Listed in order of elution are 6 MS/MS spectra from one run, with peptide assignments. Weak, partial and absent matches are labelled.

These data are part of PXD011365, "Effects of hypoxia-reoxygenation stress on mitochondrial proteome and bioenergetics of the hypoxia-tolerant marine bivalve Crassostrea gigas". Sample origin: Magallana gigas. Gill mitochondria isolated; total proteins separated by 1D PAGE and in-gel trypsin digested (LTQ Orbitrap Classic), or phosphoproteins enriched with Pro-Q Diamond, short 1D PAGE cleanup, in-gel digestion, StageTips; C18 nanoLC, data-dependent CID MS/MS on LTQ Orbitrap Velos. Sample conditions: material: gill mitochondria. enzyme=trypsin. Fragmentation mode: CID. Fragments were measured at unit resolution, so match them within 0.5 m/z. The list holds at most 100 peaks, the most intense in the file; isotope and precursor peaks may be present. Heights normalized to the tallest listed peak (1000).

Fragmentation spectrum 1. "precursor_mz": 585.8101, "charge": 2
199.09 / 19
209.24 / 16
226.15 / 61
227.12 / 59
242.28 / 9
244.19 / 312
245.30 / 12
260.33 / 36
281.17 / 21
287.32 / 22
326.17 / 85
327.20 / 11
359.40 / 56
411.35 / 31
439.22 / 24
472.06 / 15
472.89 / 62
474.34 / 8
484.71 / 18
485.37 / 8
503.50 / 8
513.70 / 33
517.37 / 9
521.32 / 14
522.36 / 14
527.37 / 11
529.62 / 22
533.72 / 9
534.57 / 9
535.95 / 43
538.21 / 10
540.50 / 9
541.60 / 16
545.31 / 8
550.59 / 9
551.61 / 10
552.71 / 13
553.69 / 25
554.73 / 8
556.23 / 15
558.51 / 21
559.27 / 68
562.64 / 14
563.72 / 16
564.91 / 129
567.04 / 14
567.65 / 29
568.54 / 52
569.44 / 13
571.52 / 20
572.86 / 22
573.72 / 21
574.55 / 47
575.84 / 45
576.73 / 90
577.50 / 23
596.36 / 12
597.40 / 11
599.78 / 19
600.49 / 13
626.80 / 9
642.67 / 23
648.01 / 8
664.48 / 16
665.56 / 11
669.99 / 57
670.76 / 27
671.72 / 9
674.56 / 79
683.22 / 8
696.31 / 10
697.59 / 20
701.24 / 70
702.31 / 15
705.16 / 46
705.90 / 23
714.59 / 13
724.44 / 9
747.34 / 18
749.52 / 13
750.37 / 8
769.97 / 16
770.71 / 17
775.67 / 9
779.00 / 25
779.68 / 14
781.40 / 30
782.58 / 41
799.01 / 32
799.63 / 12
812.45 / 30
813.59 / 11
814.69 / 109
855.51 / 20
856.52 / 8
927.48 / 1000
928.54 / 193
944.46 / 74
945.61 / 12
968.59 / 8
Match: ILYGHIDDPK (moderate, 75%)
Assigned peaks: 226.15 [y2-H2O], 244.19 [y2], 472.89 [y8++], 576.73 [p-H2O++], 781.40 [y7], 812.45 [b7], 813.59 [b7 13C], 927.48 [b8], 928.54 [b8 13C], 944.46 [y8], 945.61 [y8 13C]

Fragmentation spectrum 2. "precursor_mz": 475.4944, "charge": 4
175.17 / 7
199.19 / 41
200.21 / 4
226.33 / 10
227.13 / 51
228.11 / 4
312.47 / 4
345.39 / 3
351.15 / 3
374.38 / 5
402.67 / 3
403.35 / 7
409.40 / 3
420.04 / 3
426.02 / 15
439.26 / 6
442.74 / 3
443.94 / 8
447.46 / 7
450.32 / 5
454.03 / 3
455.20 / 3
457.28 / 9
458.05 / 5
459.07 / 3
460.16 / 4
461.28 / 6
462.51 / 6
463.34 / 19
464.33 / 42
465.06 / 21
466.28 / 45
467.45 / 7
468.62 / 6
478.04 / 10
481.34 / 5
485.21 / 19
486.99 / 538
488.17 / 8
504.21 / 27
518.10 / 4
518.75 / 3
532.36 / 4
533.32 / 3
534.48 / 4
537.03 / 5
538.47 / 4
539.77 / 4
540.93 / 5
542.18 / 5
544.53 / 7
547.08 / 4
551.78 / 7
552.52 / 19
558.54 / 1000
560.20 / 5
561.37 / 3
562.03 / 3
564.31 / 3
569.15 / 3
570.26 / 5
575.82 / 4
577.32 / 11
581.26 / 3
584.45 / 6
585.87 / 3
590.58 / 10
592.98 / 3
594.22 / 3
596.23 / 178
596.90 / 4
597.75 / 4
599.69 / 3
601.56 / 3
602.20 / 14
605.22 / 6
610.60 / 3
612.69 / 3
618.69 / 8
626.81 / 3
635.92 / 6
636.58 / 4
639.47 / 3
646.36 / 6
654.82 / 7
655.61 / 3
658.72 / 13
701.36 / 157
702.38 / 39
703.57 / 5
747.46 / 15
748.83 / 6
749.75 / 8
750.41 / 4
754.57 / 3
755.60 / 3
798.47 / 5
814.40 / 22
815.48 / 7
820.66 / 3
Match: ILYGHIDDPKTQDIDR (very strong, 99%)
Formula: C83H131N23O28 | Calculated monoisotopic mass: 1897.9534 Da | Stretches of unproven order: Y3-D8, P9-R16
Assigned peaks: 199.19 [a2], 227.13 [b2], 464.33 [b8++], 486.99 [y8++], 558.54 [y14+++], 596.23 [y15+++]

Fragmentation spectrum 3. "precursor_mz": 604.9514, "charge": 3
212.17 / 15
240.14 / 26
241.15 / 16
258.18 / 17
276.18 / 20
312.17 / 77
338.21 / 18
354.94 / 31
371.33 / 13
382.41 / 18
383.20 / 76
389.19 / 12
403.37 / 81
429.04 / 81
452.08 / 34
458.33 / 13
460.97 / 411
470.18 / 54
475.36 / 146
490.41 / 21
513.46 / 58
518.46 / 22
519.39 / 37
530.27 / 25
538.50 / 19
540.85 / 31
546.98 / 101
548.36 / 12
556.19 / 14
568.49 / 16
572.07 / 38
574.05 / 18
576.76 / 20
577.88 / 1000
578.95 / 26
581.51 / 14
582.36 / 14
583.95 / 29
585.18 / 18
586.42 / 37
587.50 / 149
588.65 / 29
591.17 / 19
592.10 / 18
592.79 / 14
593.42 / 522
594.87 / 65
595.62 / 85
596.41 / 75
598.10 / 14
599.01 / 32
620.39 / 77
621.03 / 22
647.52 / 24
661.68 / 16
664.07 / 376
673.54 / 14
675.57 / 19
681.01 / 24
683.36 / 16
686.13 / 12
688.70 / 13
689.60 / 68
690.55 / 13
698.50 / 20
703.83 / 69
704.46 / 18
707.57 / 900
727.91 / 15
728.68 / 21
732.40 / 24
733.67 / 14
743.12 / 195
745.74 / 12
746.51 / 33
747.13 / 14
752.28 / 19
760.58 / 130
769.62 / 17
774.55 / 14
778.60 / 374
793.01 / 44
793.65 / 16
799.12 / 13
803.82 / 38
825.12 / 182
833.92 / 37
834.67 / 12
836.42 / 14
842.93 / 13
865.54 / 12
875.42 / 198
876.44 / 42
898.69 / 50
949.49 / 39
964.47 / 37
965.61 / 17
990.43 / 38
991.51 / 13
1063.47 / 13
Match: QEAASSFGDDRM(ox)LIEK (very strong, 99%)
Formula: C75H121N21O29S | Calculated monoisotopic mass: 1811.8360 Da | Stretches of unproven order: Q1-E2, R11-K16
Assigned peaks: 240.14 [b2-H2O], 312.17 [b3-NH3], 383.20 [b4-NH3], 403.37 [y6++], 460.97 [y7++], 470.18 [b5-NH3], 518.46 [y8++], 546.98 [y9++], 620.39 [y10++], 664.07 [y11++], 707.57 [y12++], 743.12 [y13++], 760.58 [b14-H2O++], 778.60 [y14++], 825.12 [b15-H2O++], 875.42 [b9-H2O], 876.44 [b9-H2O 13C]

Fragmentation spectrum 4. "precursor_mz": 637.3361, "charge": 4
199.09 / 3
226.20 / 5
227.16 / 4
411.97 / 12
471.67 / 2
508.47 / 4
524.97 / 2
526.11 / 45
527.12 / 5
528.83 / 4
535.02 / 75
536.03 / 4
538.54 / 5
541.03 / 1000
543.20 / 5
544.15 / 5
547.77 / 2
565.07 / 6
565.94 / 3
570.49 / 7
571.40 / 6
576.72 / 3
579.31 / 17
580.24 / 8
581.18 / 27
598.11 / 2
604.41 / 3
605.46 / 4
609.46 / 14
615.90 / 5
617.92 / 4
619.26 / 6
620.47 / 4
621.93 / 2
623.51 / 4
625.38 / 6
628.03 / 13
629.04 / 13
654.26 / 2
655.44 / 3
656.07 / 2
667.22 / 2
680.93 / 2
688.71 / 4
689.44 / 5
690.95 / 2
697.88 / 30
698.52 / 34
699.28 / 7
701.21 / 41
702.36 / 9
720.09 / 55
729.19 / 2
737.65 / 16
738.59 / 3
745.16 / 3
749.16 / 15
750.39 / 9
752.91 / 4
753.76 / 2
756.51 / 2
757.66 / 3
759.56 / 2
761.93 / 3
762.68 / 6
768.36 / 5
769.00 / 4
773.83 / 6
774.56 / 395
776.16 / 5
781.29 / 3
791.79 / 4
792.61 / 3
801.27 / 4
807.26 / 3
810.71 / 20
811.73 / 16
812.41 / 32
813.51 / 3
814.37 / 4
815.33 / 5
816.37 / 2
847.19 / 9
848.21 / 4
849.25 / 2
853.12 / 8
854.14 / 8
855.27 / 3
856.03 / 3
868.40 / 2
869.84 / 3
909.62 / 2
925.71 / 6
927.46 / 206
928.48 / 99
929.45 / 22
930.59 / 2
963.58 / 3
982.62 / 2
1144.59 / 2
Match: ILYGHIDDPKTQDIDRGVSYLK (strong, 90%)
Formula: C114H180N30O36 | Calculated monoisotopic mass: 2545.3177 Da | Stretches of unproven order: I1-Y3, G4-D7, P9-K10, T11-D13, I14-K22
Assigned peaks: 526.11 [y9++], 541.03 [y14+++], 697.88 [y12++], 720.09 [y19+++], 812.41 [b7], 813.51 [b7 13C], 927.46 [b8], 928.48 [b8 13C]

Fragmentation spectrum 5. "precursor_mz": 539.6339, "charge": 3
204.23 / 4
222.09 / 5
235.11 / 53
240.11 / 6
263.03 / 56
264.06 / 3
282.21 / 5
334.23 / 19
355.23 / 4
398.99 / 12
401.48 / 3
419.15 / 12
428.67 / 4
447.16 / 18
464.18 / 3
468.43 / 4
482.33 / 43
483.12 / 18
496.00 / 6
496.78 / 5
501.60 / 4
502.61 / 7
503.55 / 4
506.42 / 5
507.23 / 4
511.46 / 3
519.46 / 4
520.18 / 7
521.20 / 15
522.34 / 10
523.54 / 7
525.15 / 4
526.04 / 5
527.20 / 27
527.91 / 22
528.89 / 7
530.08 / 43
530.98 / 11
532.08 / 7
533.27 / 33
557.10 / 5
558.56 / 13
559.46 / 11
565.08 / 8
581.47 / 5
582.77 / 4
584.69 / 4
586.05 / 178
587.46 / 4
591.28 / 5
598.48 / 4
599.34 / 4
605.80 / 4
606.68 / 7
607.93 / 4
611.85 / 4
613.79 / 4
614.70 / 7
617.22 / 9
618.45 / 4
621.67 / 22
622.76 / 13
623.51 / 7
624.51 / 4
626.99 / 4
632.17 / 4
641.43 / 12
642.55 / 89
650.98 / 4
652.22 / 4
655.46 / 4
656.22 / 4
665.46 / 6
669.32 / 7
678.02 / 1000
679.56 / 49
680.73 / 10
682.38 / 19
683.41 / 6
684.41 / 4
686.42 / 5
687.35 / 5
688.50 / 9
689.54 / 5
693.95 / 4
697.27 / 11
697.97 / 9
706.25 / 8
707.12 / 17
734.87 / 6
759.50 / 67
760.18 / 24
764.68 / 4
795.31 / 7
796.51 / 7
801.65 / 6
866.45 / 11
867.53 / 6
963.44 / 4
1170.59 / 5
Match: VYALPEDIVDVKQK (strong, 90%)
Formula: C74H121N17O23 | Calculated monoisotopic mass: 1615.8821 Da | Stretches of unproven order: P5-K14
Assigned peaks: 235.11 [a2], 263.03 [b2], 527.20 [b5-NH3], 586.05 [y10++], 642.55 [y11++], 678.02 [y12++], 759.50 [y13++]

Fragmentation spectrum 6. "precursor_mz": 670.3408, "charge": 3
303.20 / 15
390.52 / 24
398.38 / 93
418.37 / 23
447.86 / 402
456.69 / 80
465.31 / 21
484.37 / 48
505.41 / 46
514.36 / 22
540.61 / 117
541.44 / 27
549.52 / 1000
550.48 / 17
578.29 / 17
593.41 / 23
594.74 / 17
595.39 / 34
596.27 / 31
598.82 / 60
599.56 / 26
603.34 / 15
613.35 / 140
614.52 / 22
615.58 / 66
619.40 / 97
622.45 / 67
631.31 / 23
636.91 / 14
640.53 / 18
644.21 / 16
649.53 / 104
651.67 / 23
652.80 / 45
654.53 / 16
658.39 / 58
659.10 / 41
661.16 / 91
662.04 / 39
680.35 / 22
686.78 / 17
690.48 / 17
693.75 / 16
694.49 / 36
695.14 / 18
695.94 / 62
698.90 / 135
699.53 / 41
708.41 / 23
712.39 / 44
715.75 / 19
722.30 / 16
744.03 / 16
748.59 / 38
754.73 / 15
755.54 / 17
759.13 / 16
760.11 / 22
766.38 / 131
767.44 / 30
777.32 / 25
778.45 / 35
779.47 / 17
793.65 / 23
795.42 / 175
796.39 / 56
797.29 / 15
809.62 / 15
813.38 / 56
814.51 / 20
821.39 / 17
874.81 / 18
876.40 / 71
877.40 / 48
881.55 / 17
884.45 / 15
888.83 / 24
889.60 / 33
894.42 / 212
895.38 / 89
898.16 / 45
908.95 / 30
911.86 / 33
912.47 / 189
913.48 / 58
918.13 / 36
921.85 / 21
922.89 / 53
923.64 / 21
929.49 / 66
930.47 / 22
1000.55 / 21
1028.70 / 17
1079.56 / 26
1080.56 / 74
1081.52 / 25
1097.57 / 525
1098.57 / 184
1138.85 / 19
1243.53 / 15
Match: TINNAVVTVPAYFNDSQR (very strong, 99%)
Formula: C88H137N25O29 | Calculated monoisotopic mass: 2008.0014 Da | Stretches of unproven order: T1-I2, N3-A5, N14-Q17
Assigned peaks: 447.86 [b9-H2O++], 514.36 [b5], 549.52 [y9++], 595.39 [b6-H2O], 598.82 [y10++], 613.35 [b6], 614.52 [b6 13C], 619.40 [y5], 622.45 [b12++], 649.53 [y11++], 695.94 [b13++], 698.90 [y12++], 712.39 [b7], 748.59 [y13++], 766.38 [y6], 767.44 [y6 13C], 795.42 [b8-H2O], 796.39 [b8-H2O 13C], 898.16 [y16++], 912.47 [b9], 913.48 [b9 13C], 918.13 [b17++], 929.49 [y7], 930.47 [y7 13C], 1000.55 [y8], 1079.56 [y9-H2O], 1097.57 [y9], 1098.57 [y9 13C]